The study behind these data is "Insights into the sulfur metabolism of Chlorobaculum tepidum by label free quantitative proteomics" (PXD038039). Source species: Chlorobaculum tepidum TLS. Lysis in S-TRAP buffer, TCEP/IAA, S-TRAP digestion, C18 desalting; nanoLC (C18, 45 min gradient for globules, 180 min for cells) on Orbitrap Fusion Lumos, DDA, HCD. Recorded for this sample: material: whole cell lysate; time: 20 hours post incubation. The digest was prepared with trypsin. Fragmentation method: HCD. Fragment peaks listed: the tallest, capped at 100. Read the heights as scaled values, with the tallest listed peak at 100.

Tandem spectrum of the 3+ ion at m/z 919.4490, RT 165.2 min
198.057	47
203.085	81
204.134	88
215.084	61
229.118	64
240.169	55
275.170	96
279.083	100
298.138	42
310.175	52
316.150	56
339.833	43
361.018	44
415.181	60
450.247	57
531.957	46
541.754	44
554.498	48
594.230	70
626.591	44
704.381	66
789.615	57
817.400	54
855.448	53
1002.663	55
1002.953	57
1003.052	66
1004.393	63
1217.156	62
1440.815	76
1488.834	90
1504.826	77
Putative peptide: MM(ox)SEVIDAEVMPGIQGGPLM(ox)HIIAGK
Match confidence: less likely, 20%
Next best: M(ox)MSEVIDAEVMPGIQGGPLM(ox)HIIAGK [less likely, 15%]; MM(ox)SEVIDAEVM(ox)PGIQGGPLMHIIAGK [less likely, 10%]; M(ox)MSEVIDAEVM(ox)PGIQGGPLMHIIAGK [less likely, 10%]; another sequence or form [about even, 45%]
Neutral mass: 2755.325 Da
Identified fragments for the first candidate: 279.08 (b_2); 275.17 (y_3); 204.13 (y_2); 1504.83 (y_15); 594.23 (b_5); 704.38 (y_14(2+)); 1004.39 (b_9-H2O); 215.08 (b_2-CH4SO); 415.18 (internal-DAEV); 316.15 (internal-SEV); 298.14 (internal-SEV-H2O)